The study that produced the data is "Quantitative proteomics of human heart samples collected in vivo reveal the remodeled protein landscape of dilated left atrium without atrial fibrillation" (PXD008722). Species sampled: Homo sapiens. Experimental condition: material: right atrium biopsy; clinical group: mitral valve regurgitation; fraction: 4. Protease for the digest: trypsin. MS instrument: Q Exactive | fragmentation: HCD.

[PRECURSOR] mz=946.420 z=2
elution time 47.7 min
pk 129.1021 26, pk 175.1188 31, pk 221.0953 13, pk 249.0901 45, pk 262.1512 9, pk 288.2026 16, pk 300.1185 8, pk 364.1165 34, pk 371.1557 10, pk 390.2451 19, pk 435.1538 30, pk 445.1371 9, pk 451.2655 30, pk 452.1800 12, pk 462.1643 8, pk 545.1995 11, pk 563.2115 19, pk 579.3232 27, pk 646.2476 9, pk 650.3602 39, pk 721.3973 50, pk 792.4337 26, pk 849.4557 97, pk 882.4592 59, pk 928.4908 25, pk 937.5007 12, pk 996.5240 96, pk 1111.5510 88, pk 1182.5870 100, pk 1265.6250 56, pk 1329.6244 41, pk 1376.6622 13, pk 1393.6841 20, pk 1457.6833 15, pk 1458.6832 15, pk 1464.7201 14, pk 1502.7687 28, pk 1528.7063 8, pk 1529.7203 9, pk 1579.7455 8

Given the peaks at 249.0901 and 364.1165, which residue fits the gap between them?
The gap comes to 115.0264. The residue that fits is aspartate (D), residue mass 115.0269.

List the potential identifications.
M(ox)TDAQM(ox)ADFGAAAQYLR
P(correct): 0.99

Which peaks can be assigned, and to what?
y1 at 175.1188 | y2 at 288.2026 | y3 at 451.2655 | y4 at 579.3232 | y5 at 650.3602 | y6 at 721.3973 | y7 at 792.4337 | y8 at 849.4557 | y9 at 996.5240 | y10 at 1111.5510 | y11 at 1182.5870 | y12 at 1329.6244 | y13 at 1457.6833 | y14 at 1528.7063 | b2 at 249.0901 | b3 at 364.1165 | b4 at 435.1538 | b5 at 563.2115 | y12-CH4SO at 1265.6250 | y13-CH4SO at 1393.6841 | y14-CH4SO at 1464.7201 | y15-CH4SO at 1579.7455 | b3-CH4SO at 300.1185 | b4-CH4SO at 371.1557 | b5-H2O at 545.1995 | b6-CH4SO at 646.2476 | a2 at 221.0953 | int. DAQM(ox) at 462.1643 | y13 iso1 at 1458.6832 | y14 iso1 at 1529.7203